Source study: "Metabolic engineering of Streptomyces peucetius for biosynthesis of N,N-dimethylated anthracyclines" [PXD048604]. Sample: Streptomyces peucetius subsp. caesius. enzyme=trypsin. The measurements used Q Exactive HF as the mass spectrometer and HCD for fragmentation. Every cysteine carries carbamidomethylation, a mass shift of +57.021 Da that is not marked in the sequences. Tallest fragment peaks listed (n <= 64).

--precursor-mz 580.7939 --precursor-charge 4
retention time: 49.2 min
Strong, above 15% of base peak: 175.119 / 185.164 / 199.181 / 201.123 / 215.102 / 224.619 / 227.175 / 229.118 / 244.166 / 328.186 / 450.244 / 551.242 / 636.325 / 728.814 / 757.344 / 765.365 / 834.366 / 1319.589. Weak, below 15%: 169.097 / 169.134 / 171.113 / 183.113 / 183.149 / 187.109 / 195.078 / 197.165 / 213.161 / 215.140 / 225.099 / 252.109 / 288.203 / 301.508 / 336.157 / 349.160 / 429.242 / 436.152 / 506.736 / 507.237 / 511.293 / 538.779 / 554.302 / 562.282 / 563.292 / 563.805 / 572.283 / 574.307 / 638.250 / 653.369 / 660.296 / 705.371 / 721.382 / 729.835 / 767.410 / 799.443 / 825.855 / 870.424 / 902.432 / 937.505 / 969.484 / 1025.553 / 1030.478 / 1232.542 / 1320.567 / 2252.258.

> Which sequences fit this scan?
1. IIVDLVPNHSSDQHEWFQR (prob. 0.99)

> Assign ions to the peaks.
y1 at 175.119 | a2 at 199.181 | b2 at 227.175 | int IVD at 328.186 | int PNH at 349.160 | y3 at 450.244 | y7-H2O^2+ at 506.736 | y7-NH3^2+ at 507.237 | b15^3+ at 562.282 | y4 at 636.325 | int PNHSSD at 638.250 | y10^2+ at 660.296 | y11^2+ at 728.814 | y5 at 765.365 | y13-NH3^2+ at 825.855 | y13^2+ at 834.366 | y6 at 902.432 | y7 at 1030.478 | y9 at 1232.542 | y10 at 1319.589
Looks chimeric with: ELRGDADLVIDTSGLNVHELR/4 at m/z 581.31, with y2 at 288.203 | y4 at 554.302 | y5 at 653.369 | b7 at 757.344 | y6 at 767.410 | b8 at 870.424